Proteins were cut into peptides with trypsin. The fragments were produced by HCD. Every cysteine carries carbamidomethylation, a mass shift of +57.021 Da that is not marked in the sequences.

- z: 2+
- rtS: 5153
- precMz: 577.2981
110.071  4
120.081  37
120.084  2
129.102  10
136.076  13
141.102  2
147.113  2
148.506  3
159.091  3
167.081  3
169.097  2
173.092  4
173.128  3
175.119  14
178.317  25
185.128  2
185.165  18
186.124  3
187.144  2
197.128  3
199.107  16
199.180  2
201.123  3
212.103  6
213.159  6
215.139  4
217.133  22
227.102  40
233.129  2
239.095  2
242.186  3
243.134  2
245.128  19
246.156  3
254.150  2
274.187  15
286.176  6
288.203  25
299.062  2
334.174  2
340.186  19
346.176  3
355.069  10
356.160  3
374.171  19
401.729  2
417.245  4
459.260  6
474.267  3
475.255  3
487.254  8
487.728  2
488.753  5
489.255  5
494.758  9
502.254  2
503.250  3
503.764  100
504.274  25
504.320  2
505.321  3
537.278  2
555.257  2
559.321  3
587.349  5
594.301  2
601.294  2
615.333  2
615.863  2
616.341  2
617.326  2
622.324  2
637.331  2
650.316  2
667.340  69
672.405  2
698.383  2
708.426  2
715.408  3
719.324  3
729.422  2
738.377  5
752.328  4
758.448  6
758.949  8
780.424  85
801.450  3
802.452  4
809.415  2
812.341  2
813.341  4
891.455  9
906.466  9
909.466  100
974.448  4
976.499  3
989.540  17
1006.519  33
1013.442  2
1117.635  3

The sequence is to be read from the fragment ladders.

Converting the precursor at m/z 577.2981 (2+) to neutral mass gives 1152.582 Da.

The y ladder begins at 19.018 (water plus a proton) and is read from the C-terminus:
y1 175.119: +156.101 = R
y2 288.203: +113.084 = L/I
y3 417.245: +129.042 = E
y4 504.274: +87.029 = S
y5 667.340: +163.066 = Y
y6 780.424: +113.084 = L/I
y7 909.466: +129.042 = E
y8 1006.519: +97.053 = P
From the end of the y ladder to the whole peptide (MH+): 147.07 = F

The b ions, taken from the N-terminus, build up from a proton (1.007):
b2 245.128: +244.121 = maybe F + P, or L/I + M; order not shown
b3 374.171: +129.043 = E
b4 487.254: +113.083 = L/I
b5 650.316: +163.062 = Y

Peptide matched to the spectrum: FPELYSELR, computed mass 1152.582 Da. The masses do not tell L from I, so that choice is not read from the ladders.

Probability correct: 99%
Fragment annotation:
120.08	F immonium
136.08	Y immonium
175.12	y1
199.11	int. PE-CO
215.14	int. EL-CO
217.13	a2
227.10	int. PE
243.13	int. EL
245.13	b2
288.20	y2
334.17	y5++
340.19	int. PEL
346.18	a3
356.16	b3-H2O
374.17	b3
417.25	y3
459.26	a4
487.25	b4
494.76	y8-H2O++
503.25	int. PELY
503.76	y8++
504.27	y4
622.32	a5
650.32	b5
667.34	y5
719.32	int. PELYSE
780.42	y6
891.46	y7-H2O
909.47	y7
1006.52	y8